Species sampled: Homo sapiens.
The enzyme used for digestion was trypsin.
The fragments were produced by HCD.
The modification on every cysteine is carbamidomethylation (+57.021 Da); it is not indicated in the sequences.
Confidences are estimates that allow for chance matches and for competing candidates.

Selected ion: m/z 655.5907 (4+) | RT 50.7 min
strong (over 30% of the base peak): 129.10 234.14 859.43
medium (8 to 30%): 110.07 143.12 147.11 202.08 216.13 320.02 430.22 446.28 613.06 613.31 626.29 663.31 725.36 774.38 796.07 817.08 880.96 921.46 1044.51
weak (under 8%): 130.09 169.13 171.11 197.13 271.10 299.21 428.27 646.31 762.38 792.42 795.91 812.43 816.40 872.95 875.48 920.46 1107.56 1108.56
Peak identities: 147.11 is y1 +K; 234.14 is y2 +S; 663.31 is y6; 762.38 is y7 +V; 859.43 is y8 +P; 430.22 is y8++; 816.40 is y14++; 725.36 is y19+++; 774.38 is y20+++ +F; 817.08 is y21+++ +K; 613.06 is y21++++; 171.11 is b2 +GL; 299.21 is b3 +K; 446.28 is b4 +F; 875.48 is b8; 812.43 is b14++; 880.96 is b15++ +H; 796.07 is b21+++; 129.10 is y1-H2O; 130.09 is y1-NH3; 216.13 is y2-H2O; 428.27 is b4-H2O; 143.12 is a2; 169.13 is internal PV-CO; 197.13 is internal PV; 626.29 is internal PVGAWD; 110.07 is Imm-H; 613.31 is y21++++ isotope
Best match: GLKFGLMQLDKQTYHPVGAWDSK
Confidence: 99%
PTMs: none | Chemical formula: C120H183N31O33S | Theoretical neutral mass: 2618.3315 Da | Intensity explained: 84% | From protein: Lysozyme g-like protein 2 (LYG2, Q86SG7) | Protein positions: 120-142 | Neutral mass: 2618.334 Da | Residues the ladder does not order: G1-L2, G5-Q8, D10-Y14, G18-D21